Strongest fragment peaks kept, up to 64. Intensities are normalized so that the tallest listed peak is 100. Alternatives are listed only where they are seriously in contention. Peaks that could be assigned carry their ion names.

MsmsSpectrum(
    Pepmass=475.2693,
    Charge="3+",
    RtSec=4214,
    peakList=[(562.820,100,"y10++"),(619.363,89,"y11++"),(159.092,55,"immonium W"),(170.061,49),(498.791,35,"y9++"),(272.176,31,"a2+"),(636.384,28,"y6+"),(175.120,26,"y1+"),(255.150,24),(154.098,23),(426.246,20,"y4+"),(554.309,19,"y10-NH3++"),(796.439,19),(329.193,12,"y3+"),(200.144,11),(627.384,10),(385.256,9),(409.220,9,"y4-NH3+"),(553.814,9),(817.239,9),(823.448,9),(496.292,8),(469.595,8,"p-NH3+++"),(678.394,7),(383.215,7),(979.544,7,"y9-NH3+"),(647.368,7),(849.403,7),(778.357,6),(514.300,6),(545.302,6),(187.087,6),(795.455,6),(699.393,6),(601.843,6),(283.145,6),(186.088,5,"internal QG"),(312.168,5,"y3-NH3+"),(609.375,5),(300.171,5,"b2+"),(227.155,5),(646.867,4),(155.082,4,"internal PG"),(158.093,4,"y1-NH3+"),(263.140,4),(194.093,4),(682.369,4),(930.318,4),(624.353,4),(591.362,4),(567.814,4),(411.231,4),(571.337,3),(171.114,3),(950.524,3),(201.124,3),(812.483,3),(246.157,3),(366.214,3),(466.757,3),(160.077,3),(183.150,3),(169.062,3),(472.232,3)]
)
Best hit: WLQGFRPLPPGR
Reliability: firm
PTMs: none
Formula: C68H102N20O14
Calculated mass: 1422.7884 Da
Protein match: SET domain-containing protein (CHLRE_08g368700v5, A0A2K3DH51)
Location: 374-385
Protein's organism: Chlamydomonas reinhardtii

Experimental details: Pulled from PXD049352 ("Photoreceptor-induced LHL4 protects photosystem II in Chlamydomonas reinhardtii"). Species of origin: Chlamydomonas reinhardtii. Protein digestion was performed with trypsin. Recorded on Orbitrap Exploris 480.